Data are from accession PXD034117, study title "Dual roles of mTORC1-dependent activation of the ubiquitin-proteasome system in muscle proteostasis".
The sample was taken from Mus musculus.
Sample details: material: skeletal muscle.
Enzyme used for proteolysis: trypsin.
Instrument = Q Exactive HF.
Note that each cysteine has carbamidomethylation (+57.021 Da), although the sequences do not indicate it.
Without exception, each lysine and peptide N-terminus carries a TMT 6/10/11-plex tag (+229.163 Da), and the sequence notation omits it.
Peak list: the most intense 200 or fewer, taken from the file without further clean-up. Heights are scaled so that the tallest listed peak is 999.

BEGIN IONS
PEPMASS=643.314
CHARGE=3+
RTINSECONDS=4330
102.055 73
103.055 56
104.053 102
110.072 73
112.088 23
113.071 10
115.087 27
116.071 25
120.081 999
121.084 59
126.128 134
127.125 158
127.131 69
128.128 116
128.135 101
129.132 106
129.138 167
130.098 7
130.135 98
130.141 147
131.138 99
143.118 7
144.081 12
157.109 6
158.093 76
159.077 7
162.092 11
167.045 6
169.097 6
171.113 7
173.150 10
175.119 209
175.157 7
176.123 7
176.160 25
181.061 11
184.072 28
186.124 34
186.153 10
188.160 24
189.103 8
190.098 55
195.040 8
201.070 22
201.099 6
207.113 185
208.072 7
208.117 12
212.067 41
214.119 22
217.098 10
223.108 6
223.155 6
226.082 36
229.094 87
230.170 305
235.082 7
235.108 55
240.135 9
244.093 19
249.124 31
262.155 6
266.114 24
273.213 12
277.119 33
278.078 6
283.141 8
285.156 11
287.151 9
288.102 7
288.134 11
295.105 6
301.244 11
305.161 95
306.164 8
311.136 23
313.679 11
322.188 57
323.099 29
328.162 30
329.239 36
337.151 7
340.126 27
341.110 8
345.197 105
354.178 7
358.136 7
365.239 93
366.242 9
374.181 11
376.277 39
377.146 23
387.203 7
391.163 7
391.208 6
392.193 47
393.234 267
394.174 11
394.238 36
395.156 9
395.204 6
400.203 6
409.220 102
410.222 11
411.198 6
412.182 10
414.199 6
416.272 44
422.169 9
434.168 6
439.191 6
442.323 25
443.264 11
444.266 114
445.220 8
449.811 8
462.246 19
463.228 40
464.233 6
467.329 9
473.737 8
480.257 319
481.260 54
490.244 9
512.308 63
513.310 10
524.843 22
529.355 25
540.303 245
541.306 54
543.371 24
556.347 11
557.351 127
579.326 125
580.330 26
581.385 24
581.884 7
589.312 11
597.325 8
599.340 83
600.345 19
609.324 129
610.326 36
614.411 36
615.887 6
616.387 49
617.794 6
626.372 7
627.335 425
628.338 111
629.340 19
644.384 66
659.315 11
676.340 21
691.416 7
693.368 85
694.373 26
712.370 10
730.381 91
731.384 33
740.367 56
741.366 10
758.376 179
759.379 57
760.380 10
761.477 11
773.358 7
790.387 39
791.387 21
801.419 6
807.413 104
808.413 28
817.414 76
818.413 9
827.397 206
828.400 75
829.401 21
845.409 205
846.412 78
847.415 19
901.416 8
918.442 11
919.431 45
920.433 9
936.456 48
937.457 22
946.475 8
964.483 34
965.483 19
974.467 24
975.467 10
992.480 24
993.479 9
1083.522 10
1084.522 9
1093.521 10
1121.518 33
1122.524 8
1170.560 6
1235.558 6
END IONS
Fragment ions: 175.119 (y1 +R), 322.188 (y2 +F), 409.220 (y3 +S), 480.257 (y4 +A), 579.326 (y5 +V), 693.368 (y6 +N), 807.413 (y7 +N), 936.456 (y8 +E), 1083.522 (y9 +F), 1170.560 (y10 +S), 393.234 (b1 +Y), 540.303 (b2 +F), 627.335 (b3 +S), 758.376 (b4 +M), 845.409 (b5 +S), 992.480 (b6 +F), 1121.518 (b7 +E), 1235.558 (b8 +N), 157.109 (y1-18), 158.093 (y1-17), 305.161 (y2-17), 391.208 (y3-18), 392.193 (y3-17), 462.246 (y4-18), 463.228 (y4-17), 676.340 (y6-17), 790.387 (y7-17), 395.204 (y7-18^2), 918.442 (y8-18), 919.431 (y8-17), 609.324 (b3-18), 740.367 (b4-18), 827.397 (b5-18), 974.467 (b6-18), 365.239 (a1), 512.308 (a2), 599.340 (a3), 730.381 (a4), 817.414 (a5), 964.483 (a6), 1093.521 (a7), 143.118 (int VA-28), 159.077 (int AS), 171.113 (int VA), 186.124 (int NV-28), 201.099 (int NN-28), 207.113 (int FS-28), 214.119 (int NV), 217.098 (int FS-18), 226.082 (int EN-18), 229.094 (int NN), 235.108 (int FS), 244.093 (int EN), 249.124 (int FE-28), 277.119 (int FE), 285.156 (int NVA), 328.162 (int NNV), 340.126 (int ENN-18), 358.136 (int ENN), 391.163 (int FEN), 102.055 (immonium E), 104.053 (immonium M), 112.088 (immonium R-17), 120.081 (immonium F), 230.170 (intact tag), 126.128 (reporter ion), 127.125 (reporter ion), 127.131 (reporter ion), 128.128 (reporter ion), 128.135 (reporter ion), 129.132 (reporter ion), 129.138 (reporter ion), 130.135 (reporter ion), 130.141 (reporter ion), 131.138 (reporter ion), 121.084 (immonium F iso1), 176.123 (y1 iso1), 208.117 (int FS-28 iso1), 306.164 (y2-17 iso1), 366.242 (a1 iso1), 394.238 (b1 iso1), 410.222 (y3 iso1), 464.233 (y4-17 iso1), 481.260 (y4 iso1), 513.310 (a2 iso1), 541.306 (b2 iso1), 580.330 (y5 iso1), 600.345 (a3 iso1), 610.326 (b3-18 iso1), 628.338 (b3 iso1), 629.340 (b3 iso2), 694.373 (y6 iso1), 731.384 (a4 iso1), 741.366 (b4-18 iso1), 759.379 (b4 iso1), 760.380 (b4 iso2), 791.387 (y7-17 iso1), 808.413 (y7 iso1), 818.413 (a5 iso1), 828.400 (b5-18 iso1), 829.401 (b5-18 iso2), 846.412 (b5 iso1), 847.415 (b5 iso2), 920.433 (y8-17 iso1), 937.457 (y8 iso1), 965.483 (a6 iso1), 975.467 (b6-18 iso1), 993.479 (b6 iso1), 1084.522 (y9 iso1), 1122.524 (b7 iso1)
Sequence: YFSMSFENNVASFR (confident)
Monoisotopic mass: 1926.9137 Da; Backbone bonds with an ion: 13 of 13; Species: Mus musculus; Residues the ladder does not order: none